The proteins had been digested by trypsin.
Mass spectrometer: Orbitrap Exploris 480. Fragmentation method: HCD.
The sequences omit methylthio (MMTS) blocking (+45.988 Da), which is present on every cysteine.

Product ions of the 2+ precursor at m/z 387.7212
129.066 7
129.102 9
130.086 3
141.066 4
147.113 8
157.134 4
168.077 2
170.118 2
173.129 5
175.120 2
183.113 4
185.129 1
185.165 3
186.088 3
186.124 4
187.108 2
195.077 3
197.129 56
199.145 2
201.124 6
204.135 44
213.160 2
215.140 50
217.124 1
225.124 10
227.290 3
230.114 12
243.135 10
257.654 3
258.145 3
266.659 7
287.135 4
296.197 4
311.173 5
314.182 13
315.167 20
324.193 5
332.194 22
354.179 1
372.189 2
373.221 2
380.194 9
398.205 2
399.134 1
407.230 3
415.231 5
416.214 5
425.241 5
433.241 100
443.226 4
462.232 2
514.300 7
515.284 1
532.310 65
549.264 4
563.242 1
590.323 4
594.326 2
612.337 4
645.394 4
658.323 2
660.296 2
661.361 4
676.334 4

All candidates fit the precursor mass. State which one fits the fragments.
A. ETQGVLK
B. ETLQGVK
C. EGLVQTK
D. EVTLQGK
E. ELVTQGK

E
Matched b and y fragment ions: 2 for A, 2 for B, 2 for C, 4 for D and 9 for E.

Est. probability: 0.99
Marked peaks:
mz,ion
147.113,y1
204.135,y2
332.194,y3
433.241,y4
217.124,y4^2+
532.310,y5
266.659,y5^2+
645.394,y6
243.135,b2
129.102,y1-H2O
130.086,y1-NH3
186.124,y2-H2O
187.108,y2-NH3
314.182,y3-H2O
315.167,y3-NH3
415.231,y4-H2O
416.214,y4-NH3
514.300,y5-H2O
515.284,y5-NH3
257.654,y5-H2O^2+
258.145,y5-NH3^2+
225.124,b2-H2O
324.193,b3-H2O
425.241,b4-H2O
215.140,a2
173.129,VT-CO internal
183.113,VT-H2O internal
185.165,LV-CO internal
186.088,QG internal
201.124,VT internal
213.160,LV internal
230.114,TQ internal
287.135,TQG internal